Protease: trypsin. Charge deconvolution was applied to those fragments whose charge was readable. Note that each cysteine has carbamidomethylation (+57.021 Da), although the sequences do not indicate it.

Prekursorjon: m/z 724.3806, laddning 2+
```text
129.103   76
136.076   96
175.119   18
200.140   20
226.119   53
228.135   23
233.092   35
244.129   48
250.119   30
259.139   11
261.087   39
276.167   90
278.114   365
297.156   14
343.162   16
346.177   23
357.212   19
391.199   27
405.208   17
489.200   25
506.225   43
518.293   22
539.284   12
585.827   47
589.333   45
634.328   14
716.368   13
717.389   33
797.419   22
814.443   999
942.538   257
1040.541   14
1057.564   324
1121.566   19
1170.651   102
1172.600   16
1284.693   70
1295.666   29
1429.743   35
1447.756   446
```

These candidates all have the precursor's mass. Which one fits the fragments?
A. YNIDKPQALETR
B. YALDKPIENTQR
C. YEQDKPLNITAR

Best fit: A

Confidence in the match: high, 99%
Matched peaks: 175.12 is y1, 276.17 is y2, 405.21 is y3, 518.29 is y4, 589.33 is y5, 717.39 is y6, 814.44 is y7, 942.54 is y8, 1057.56 is y9, 1170.65 is y10, 585.83 is y10^2, 1284.69 is y11, 278.11 is b2, 391.20 is b3, 506.23 is b4, 1172.60 is b10, 259.14 is y2-NH3, 797.42 is y7-NH3, 1040.54 is y9-NH3, 261.09 is b2-NH3, 489.20 is b4-NH3, 250.12 is a2, 1447.76 is precursor, 200.14 is int. NI-CO, 226.12 is int. PQ, 228.14 is int. NI, 244.13 is int. DK, 297.16 is int. PQA, 343.16 is int. NID, 357.21 is int. IDK, 539.28 is int. PQALE, 136.08 is imm Y